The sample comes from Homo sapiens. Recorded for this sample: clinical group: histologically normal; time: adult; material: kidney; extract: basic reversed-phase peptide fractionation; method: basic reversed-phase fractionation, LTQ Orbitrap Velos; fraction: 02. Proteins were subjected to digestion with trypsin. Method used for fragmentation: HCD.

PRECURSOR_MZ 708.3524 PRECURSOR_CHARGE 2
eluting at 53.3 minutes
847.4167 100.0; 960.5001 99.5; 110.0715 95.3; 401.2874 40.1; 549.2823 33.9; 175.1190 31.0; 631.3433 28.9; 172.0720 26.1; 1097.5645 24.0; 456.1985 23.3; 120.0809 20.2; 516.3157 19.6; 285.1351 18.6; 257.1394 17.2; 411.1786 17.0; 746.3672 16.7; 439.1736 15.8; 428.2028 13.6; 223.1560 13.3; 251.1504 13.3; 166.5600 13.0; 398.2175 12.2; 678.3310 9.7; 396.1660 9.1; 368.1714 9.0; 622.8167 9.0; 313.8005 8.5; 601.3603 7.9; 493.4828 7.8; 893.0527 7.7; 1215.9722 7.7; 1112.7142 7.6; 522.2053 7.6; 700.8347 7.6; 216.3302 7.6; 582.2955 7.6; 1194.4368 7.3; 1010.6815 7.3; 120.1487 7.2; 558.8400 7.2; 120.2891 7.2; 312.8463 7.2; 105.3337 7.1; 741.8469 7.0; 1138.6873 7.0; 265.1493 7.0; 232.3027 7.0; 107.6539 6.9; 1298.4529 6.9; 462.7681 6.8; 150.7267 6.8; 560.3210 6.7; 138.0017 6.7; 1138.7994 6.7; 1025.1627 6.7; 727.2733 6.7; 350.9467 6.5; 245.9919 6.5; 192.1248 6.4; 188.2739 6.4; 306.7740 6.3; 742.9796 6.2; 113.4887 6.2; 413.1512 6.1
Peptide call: [+43.0058]-QFHLTDDDLLR
Est. probability: 99%
Monoisotopic mass: 1414.6841 Da
Explained intensity: 67%
Bond coverage: 9 of 10
Source protein: 1,4-alpha-glucan-branching enzyme (GBE1, Q04446)
Location: 566-576
Organism: Homo sapiens
Neutral mass: 1414.690 Da
Residues the ladder does not order: none
Marked peaks: y7 = 847.4167 | y8 = 960.5001 | immonium H = 110.0715 | y3 = 401.2874 | y9^2+ = 549.2823 | y1 = 175.1190 | y5 = 631.3433 | b1 = 172.0720 | y9 = 1097.5645 | b3 = 456.1985 | immonium F = 120.0809 | y4 = 516.3157 | internal FH = 285.1351 | internal FH-CO = 257.1394 | y6 = 746.3672 | b3-NH3 = 439.1736 | a3 = 428.2028 | internal HL-CO = 223.1560 | internal HL = 251.1504 | internal FHL = 398.2175 | y10^2+ = 622.8167